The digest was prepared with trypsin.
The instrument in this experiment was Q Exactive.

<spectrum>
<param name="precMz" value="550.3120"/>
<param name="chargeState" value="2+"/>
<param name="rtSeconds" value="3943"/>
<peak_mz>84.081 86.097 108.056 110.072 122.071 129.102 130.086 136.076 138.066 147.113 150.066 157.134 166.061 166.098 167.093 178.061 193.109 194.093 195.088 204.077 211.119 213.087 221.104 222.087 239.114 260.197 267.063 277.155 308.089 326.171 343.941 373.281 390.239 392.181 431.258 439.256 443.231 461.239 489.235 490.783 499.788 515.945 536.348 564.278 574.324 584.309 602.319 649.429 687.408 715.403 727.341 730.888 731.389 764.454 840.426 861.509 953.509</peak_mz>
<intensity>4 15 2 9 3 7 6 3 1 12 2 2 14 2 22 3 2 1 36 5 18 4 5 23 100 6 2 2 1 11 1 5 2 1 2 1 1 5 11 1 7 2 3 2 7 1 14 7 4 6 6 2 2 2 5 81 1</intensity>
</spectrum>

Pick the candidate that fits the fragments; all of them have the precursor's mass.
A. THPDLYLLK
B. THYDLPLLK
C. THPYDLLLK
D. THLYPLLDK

Answer: A
How many b and y ions does each candidate match? 14 for A, 10 for B, 11 for C and 6 for D.

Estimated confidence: 0.99
Annotation: 84.081 = immonium K-17 | 86.097 = immonium L/I | 110.072 = immonium H | 129.102 = y1-18 | 130.086 = y1-17 | 136.076 = immonium Y | 147.113 = y1 | 211.119 = a2 | 213.087 = internal PD | 221.104 = b2-18 | 239.114 = b2 | 260.197 = y2 | 277.155 = internal LY | 326.171 = internal PDL | 373.281 = y3 | 390.239 = internal LYL | 392.181 = internal DLY | 431.258 = y7^2 | 489.235 = internal PDLY | 490.783 = y8-18^2 | 499.788 = y8^2 | 536.348 = y4 | 564.278 = b5 | 602.319 = internal PDLYL | 649.429 = y5 | 715.403 = internal PDLYLL | 727.341 = b6 | 764.454 = y6 | 840.426 = b7 | 861.509 = y7 | 953.509 = b8